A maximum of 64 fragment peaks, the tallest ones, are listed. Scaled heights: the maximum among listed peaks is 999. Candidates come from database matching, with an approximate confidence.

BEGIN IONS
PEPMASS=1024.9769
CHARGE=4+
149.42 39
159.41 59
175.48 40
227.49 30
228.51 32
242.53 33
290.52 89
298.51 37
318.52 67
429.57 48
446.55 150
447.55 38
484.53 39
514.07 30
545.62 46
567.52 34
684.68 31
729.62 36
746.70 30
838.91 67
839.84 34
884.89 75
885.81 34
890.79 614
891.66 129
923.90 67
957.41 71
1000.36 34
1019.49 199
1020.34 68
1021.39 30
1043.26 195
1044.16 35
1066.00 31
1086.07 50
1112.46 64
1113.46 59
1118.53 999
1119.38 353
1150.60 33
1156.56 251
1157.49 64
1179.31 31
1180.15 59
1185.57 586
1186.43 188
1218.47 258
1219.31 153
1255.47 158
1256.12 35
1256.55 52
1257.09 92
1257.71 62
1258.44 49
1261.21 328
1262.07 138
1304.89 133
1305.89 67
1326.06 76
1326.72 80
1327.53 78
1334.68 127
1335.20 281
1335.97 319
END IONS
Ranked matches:
* WMQVSNPEAGETVPGGQAQTGASTESGRQEWSSTHPRR - 0.90
Monoisotopic mass: 4095.8842 Da
Mass error: -1.4 ppm
Intensity explained: 5%
Bond coverage: 2 of 37
Source protein: Cornulin (CRNN, Q9UBG3)
Neutral mass: 4095.878 Da
Stretches of unproven order: W1-A9, G10-V13, P14-R38
Fragment ions:
- b9, 1043.26
- b9 isotope, 1044.16
- y25^2, 1334.68

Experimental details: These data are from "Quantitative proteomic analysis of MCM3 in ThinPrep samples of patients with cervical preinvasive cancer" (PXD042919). The biological source of the sample is Homo sapiens. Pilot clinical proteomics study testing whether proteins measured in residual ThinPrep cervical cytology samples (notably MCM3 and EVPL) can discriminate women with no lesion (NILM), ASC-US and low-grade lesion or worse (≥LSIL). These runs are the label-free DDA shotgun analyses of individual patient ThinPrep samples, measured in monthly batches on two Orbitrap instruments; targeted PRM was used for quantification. Experimental condition: material: cervical cytology cells (ThinPrep liquid-based sample); method: Orbitrap Fusion Lumos, DDA. Digest: trypsin. MS2 resolution: low (0.5 m/z tolerance).